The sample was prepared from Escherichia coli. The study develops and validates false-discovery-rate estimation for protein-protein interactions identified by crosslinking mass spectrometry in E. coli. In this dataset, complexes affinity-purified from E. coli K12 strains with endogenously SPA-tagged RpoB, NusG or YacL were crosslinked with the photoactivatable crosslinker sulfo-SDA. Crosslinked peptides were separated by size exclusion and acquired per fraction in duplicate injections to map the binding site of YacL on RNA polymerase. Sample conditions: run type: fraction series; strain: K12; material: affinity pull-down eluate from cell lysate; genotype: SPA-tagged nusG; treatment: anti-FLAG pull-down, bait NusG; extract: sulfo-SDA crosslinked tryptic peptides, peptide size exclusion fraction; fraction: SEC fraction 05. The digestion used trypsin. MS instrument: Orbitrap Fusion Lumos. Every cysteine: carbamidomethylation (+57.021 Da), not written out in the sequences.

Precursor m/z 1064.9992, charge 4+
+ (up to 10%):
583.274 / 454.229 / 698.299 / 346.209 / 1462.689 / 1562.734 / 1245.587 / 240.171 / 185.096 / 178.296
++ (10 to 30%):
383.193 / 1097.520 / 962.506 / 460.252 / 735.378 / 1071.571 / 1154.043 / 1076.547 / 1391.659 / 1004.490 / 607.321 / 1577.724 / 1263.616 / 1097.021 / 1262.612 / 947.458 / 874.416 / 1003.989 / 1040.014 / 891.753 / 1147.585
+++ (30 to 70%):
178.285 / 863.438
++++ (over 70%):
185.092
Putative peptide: (ac)-TM(ox)YATLEEAIDAAREEFLADNPGIDAEDANVQQFNAQK
Chance of being right: 90%
Error: +4.3 ppm; Share of listed intensity explained: 46%; Backbone bonds with an ion: 13 of 37; Precursor neutral mass: 4255.968 Da
Peaks accounted for: 346.21 (y3), 383.19 (int(PGID)), 454.23 (int(PGIDA)), 460.25 (y4), 583.27 (int(PGIDAE)), 607.32 (y5), 735.38 (y6), 863.44 (y7), 874.42 (y16^2), 962.51 (y8), 1076.55 (y9), 1147.59 (y10), 1245.59 (y11-NH3), 1262.61 (y11), 1263.62 (y11+i), 1391.66 (y12), 1462.69 (y13), 1577.72 (y14)